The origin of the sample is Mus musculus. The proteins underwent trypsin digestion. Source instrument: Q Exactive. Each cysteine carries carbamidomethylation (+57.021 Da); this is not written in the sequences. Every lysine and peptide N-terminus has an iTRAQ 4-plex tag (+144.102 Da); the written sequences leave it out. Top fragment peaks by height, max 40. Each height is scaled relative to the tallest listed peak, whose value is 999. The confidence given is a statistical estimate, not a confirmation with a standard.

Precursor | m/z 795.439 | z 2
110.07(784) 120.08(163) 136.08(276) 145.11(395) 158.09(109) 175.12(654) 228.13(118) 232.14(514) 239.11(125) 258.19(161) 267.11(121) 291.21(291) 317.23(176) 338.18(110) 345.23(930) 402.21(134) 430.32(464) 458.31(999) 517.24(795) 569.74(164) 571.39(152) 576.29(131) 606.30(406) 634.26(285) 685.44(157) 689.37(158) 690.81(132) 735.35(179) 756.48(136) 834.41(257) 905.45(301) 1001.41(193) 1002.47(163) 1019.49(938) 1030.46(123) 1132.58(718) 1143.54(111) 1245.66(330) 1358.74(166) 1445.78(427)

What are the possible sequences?
SLLINAVEASCIR, 0.99

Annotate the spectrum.
175.12: y1 +R
606.30: y5
735.35: y6 +E
834.41: y7 +V
905.45: y8 +A
1019.49: y9 +N
1132.58: y10 +I
1245.66: y11 +L
1358.74: y12 +L
232.14: b1 +S
345.23: b2 +L
458.31: b3 +L
571.39: b4 +I
685.44: b5 +N
756.48: b6 +A
158.09: y1-NH3
1002.47: y9-NH3
317.23: a2
430.32: a3
228.13: internal IN
145.11: tag ion

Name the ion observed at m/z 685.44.
m/z 685.44 is b5: the first 5 residues (SLLIN), charge 1+.

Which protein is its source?
Pyrroline-5-carboxylate reductase 1, mitochondrial (Pycr1, Q922W5), residues 252 to 264; it is shared, with other genes numbering 1.